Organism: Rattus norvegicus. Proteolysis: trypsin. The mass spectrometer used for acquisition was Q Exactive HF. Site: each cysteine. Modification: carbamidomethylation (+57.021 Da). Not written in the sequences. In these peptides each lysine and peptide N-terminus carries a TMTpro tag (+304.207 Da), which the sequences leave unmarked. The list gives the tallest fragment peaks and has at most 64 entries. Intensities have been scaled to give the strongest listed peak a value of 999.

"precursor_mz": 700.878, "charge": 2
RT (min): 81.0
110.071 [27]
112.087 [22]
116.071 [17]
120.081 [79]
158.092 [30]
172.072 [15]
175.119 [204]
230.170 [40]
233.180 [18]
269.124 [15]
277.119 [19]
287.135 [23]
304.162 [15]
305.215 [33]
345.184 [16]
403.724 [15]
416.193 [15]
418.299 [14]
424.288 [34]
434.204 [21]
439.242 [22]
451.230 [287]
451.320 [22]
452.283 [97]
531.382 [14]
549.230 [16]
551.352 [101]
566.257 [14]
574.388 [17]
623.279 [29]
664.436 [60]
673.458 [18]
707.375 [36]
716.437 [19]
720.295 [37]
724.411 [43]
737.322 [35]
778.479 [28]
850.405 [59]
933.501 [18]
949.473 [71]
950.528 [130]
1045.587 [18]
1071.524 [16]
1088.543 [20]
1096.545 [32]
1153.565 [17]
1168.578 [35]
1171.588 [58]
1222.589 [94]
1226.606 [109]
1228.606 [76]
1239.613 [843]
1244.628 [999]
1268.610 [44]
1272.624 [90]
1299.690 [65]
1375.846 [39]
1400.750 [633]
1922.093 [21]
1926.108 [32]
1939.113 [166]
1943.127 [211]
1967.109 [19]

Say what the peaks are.
175.119 y1; 304.162 y2; 451.230 y3; 566.257 y4; 623.279 y5; 737.322 y6; 850.405 y7; 949.473 y8; 452.283 b1; 551.352 b2; 664.436 b3; 778.479 b4; 950.528 b6; 158.092 y1-NH3; 287.135 y2-NH3; 434.204 y3-NH3; 549.230 y4-NH3; 720.295 y6-NH3; 933.501 b6-NH3; 424.288 a1; 1400.750 prec; 112.087 R-NH3 immonium; 120.081 F immonium; 305.215 tag ion

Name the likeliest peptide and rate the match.
FVLNGDFER (0.99)